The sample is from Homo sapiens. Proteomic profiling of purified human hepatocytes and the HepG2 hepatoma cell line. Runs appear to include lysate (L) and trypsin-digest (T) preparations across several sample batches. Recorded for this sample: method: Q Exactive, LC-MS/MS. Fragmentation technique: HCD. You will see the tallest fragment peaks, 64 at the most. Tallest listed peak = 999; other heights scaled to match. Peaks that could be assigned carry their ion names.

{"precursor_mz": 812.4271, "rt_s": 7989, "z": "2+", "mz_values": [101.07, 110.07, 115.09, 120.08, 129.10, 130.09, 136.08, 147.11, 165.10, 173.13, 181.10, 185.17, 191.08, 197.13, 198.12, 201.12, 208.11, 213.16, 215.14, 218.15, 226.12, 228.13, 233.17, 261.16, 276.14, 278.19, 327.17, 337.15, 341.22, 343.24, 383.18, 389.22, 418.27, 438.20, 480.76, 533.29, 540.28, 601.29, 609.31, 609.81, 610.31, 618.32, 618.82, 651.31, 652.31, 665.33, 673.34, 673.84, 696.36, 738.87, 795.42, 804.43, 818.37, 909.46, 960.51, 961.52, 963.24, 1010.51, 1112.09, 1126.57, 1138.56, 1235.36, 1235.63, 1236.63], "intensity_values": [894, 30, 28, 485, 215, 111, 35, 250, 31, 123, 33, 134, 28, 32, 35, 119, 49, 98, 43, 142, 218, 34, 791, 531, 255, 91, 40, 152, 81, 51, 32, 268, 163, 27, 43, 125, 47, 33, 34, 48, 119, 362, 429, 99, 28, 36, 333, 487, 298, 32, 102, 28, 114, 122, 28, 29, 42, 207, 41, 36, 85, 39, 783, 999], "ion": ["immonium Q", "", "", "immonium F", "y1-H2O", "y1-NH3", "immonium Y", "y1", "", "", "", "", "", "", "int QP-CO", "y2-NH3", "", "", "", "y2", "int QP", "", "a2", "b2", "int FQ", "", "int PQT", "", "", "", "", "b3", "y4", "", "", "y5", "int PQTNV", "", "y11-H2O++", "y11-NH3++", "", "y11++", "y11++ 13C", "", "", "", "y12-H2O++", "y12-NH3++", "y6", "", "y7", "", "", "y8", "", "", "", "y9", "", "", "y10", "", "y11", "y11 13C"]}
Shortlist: {"LFQPQTNVYDSLAK": 0.99}
Formula: C74H114N18O23
Theoretical neutral mass: 1622.8304 Da
Precursor error: +5.7 ppm
Intensity explained: 83%
Backbone bonds with an ion: 11 of 13
Species: Homo sapiens
Precursor neutral mass: 1622.840 Da
Residues whose order the peaks leave open: L1-F2, S11-L12